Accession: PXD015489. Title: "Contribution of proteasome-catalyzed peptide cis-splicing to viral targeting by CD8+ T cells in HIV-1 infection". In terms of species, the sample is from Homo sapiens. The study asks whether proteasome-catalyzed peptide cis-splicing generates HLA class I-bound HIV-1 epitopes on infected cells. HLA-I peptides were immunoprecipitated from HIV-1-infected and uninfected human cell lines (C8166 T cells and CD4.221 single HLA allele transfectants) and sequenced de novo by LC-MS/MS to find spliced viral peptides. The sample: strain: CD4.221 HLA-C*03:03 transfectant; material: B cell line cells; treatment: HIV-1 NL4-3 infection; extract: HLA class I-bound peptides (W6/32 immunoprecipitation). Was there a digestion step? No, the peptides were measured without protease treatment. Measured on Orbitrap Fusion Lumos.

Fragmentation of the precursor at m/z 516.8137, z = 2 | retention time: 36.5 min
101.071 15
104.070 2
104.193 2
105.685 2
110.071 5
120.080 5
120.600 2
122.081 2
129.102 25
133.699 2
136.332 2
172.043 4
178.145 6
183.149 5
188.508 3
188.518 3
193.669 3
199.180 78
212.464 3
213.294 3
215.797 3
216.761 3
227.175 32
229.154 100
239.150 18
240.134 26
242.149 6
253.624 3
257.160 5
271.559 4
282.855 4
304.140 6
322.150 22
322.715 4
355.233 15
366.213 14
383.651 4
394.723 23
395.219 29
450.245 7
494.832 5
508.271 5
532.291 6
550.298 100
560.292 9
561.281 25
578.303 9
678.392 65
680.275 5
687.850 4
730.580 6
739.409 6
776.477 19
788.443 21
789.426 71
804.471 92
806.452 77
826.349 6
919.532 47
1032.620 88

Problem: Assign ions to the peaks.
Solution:
101.071 → imm Q
110.071 → imm H
199.180 → a2
227.175 → b2
229.154 → y2
242.149 → int. IQ
257.160 → int. QK
304.140 → int. PSH-H2O
322.150 → int. PSH
355.233 → b3
366.213 → y3
394.723 → y7-H2O++
395.219 → y7-NH3++
450.245 → int. KPSH
532.291 → y5-H2O
550.298 → y5
678.392 → y6
776.477 → a7
788.443 → y7-H2O
789.426 → y7-NH3
804.471 → b7
806.452 → y7
919.532 → y8
1032.620 → precursor

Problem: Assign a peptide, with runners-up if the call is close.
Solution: {"LIQKPSHPL": "very strong, 99%"}

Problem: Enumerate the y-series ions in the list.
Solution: y2, y3, y5, y6, y7 and y8.

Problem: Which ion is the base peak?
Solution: Ion: y5. m/z: 550.298. Corresponds to the last 5 residues (PSHPL), charge 1+.

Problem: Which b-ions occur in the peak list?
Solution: b2, b3 and b7.